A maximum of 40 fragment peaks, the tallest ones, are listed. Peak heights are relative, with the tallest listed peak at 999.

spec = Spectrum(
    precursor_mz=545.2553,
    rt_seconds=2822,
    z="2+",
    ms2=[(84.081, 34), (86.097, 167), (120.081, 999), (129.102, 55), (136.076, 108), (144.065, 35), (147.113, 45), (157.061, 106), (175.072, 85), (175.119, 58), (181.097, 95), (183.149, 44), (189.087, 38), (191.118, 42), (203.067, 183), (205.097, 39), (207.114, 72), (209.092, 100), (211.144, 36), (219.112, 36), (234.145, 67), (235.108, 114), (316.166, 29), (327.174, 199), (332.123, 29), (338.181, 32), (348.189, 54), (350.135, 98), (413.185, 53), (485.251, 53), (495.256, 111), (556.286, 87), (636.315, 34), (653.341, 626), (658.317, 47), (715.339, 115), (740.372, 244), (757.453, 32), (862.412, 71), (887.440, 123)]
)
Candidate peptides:
1. SDFSPAFYR: 99%
Chemical formula: C51H68N12O15 | Calculated mass: 1088.4927 Da | Error: +3.1 ppm | Share of listed intensity explained: 71% | Neutral mass: 1088.496 Da
Fragment assignments: 120.081: F immonium, 653.341: y5, 740.372: y6, 327.174: y5^2, 203.067: b2, 887.440: y7, 235.108: FS internal, 136.076: Y immonium, 350.135: b3, 556.286: y4, 175.072: a2, 207.114: FS-28 internal, 175.119: y1, 485.251: y3, 191.118: AF-28 internal, 219.112: AF internal, 636.315: y5-17, 338.181: y2, 316.166: PAF internal, 332.123: b3-18

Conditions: Organism(s): Maribacter sp. MAR_2009_72. Recorded for this sample: strain: MAR_2009_72 (DSM 29384); material: cells; medium: HaHa_100V with 0.3 g/L casamino acids; treatment: galactose; dose: 2 g/L; time: harvest at OD600 0.25. The digestion used trypsin. MS/MS on Q Exactive HF, fragmentation by HCD.